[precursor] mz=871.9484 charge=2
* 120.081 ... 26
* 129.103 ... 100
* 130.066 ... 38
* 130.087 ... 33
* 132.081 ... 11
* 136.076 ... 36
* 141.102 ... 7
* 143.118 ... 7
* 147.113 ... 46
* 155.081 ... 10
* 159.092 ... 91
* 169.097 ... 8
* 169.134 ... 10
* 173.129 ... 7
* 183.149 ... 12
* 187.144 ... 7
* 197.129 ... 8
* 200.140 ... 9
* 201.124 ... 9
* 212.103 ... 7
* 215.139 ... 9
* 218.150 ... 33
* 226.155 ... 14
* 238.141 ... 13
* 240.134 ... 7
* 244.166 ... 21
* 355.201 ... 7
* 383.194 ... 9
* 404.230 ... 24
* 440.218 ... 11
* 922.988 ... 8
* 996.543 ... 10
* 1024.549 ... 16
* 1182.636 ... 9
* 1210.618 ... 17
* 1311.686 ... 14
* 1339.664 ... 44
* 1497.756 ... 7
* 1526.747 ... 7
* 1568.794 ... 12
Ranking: {"(pyro)-QASIGISREVWEWAK": "99%"}
PTMs: cyclisation to pyroglutamate on the N-terminus; Monoisotopic mass: 1741.8788 Da; Mass error: +2.0 ppm; Matched intensity: 62%; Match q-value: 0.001; From protein: Uncharacterized protein (NITMOv2_1737, A0A0K2GC16); Precursor neutral mass: 1741.882 Da
What each peak is:
y1-18	129.103
y1-17	130.087
y1	147.113
a2	155.081
imm(W)	159.092
y2-18	200.140
y2-17	201.124
y2	218.150
a4	355.201
b4	383.194
y3	404.230
b5	440.218
a10	996.543
b10	1024.549
a11	1182.636
b11	1210.618
b12	1339.664

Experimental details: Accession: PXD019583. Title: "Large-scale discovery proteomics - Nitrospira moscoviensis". Sample origin: Nitrospira moscoviensis. Conditions of this sample: strain: M-1; genome: NZ_CP011801.1; material: cells; medium: NOB mineral salts medium with nitrite; setting: membrane bioreactor, steady state; extract: membrane protein fraction (DDM solubilised). Peptides were generated by digestion with trypsin. Mass spectrometer used: Q Exactive.